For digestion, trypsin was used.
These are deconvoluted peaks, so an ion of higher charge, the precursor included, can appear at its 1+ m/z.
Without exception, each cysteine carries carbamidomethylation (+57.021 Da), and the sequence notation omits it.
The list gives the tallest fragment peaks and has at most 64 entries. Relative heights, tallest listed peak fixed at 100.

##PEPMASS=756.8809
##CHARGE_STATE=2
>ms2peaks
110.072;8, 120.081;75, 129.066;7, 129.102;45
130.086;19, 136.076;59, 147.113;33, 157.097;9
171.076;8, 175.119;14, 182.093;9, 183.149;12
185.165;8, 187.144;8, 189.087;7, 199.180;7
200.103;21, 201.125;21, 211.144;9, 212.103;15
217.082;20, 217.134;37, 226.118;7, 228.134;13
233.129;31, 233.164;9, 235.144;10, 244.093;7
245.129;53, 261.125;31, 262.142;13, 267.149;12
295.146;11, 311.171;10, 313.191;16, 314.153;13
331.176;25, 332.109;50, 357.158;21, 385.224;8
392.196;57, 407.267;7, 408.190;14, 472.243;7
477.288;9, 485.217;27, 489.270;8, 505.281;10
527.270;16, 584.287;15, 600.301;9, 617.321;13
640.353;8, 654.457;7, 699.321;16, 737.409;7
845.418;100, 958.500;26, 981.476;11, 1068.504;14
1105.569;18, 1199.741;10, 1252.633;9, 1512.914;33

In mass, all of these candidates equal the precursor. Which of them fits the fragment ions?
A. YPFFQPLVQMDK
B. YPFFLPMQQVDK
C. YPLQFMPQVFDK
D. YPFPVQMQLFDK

Answer B: YPFFLPMQQVDK. Match counts for b and y ions: 7 for A, 10 for B, 4 for C and 6 for D.

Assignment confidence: firm, 99%
Matched peaks: y1 147.113, y2 262.142, y4 489.270, y5 617.321, y7 845.418, y8 958.500, y9 1105.569, y10 1252.633, b2 261.125, b3 408.190, y1-H2O 129.102, y1-NH3 130.086, y4-NH3 472.243, y5-NH3 600.301, a2 233.129, int(PMQ) 357.158, int(PFF) 392.196, int(PMQQ) 485.217, int(PFFL) 505.281, int(PMQQV) 584.287, immonium F 120.081, immonium Y 136.076